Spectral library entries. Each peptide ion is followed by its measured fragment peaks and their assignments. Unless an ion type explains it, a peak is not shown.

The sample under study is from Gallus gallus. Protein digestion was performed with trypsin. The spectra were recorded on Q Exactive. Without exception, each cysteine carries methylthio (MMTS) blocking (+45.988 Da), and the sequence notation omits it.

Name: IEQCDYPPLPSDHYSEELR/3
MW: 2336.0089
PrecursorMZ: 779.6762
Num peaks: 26
101.0712 13 imm Q
110.0717 9 imm H
136.0760 22 imm Y
157.1081 4 y1-H2O
175.1190 11 y1
195.1113 3 internal PP
215.1389 15 a2
243.1336 10 b2
288.2038 7 y2
371.1923 3 b3
393.0908 5 internal QCD
417.2451 3 y3
428.0929 2 internal CDY
568.2589 2 y9++
607.3110 6 internal PPLPSD
616.7812 27 y10++
673.3223 6 y11++
721.8475 11 y12++
761.3644 7 y13-H2O++
770.3767 100 y13++
796.3740 5 y6
933.4410 12 y7
1135.4937 4 y9
1232.5541 33 y10
1345.6261 4 y11
1442.6926 12 y12
Confidence in the match: firm

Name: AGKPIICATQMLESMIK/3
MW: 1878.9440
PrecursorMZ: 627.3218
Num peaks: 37
101.0726 45 a2
104.0533 45 imm M
130.0845 29 y1-NH3
147.1129 52 y1
173.0906 11 internal AT
183.1478 48 internal PI-CO
186.1218 44 internal GK
193.0442 11 internal CA-CO
211.1432 59 internal PI
219.0807 15 internal SM
221.0413 12 internal CA
230.1135 33 internal TQ
245.1317 16 internal ML
257.1610 18 b3
324.2283 31 internal PII
348.1228 17 internal ESM
365.1920 10 b7++
391.2370 18 y3
400.7127 11 b8++
442.2305 15 b9-H2O++
467.2982 42 b5
473.2253 13 internal PIIC
478.2661 66 y4
481.2462 22 y8-H2O++
580.3818 85 b6
589.2983 15 y5-H2O
607.3117 64 y5
720.3962 100 y6
729.3783 52 b7
800.4156 46 b8
851.4359 96 y7
883.4506 15 b9-H2O
901.4614 12 b9
962.4698 34 y8-NH3
979.4958 26 y8
1029.5216 18 b10
1080.5421 14 y9
Confidence in the match: firm

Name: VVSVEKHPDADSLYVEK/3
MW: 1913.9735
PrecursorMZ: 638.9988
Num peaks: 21
102.0555 12 imm E
110.0713 56 imm H
136.0753 49 imm Y
147.1130 43 y1
171.1464 100 a2
258.1414 33 y2-H2O
261.1349 8 y4-NH3++
276.1561 19 y2
375.2223 9 y3
444.2467 13 internal SVEK
538.2863 12 y4
637.3055 31 y11++
701.3452 7 y12++
738.3996 8 y6
756.8682 7 y13-H2O++
765.8696 8 y13++
858.9240 53 y15++
908.4563 11 y16++
924.4653 12 y8
1136.5443 57 y10
1273.5964 12 y11
Confidence in the match: firm

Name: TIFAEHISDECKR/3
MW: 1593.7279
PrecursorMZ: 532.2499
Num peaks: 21
110.0717 16 imm H
120.0811 11 imm F
175.1192 13 y1
187.1443 100 a2
215.1390 22 b2
223.1558 4 internal HI-CO
251.1499 3 internal HI
338.1462 4 internal AEH
452.2109 2 y3
485.2144 7 internal FAEH
517.2293 13 y8++
572.7484 4 y9-H2O++
581.2527 7 y4
617.2703 6 y10++
690.8048 17 y11++
696.2830 3 y5
783.3114 25 y6
878.3817 1 y7-H2O
896.3956 17 y7
1033.4554 5 y8
1162.4915 2 y9
Confidence in the match: firm

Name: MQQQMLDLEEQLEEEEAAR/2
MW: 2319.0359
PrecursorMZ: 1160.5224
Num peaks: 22
104.0532 27 imm M
175.1197 50 y1
260.1064 47 b2
317.1936 23 y3
371.1401 20 b3-NH3
388.1688 32 b3
499.2000 20 b4-NH3
516.2228 26 b4
647.2605 21 b5
704.3157 25 y6
833.3748 22 y7
946.4468 28 y8
1022.4825 70 y17-NH3++
1074.5017 31 y9
1203.5486 63 y10
1332.5911 60 y11
1445.6796 56 y12
1542.6841 21 y13-H2O
1560.7015 100 y13
1673.7843 59 y14
1804.8102 44 y15
2060.9141 20 y17
Confidence in the match: firm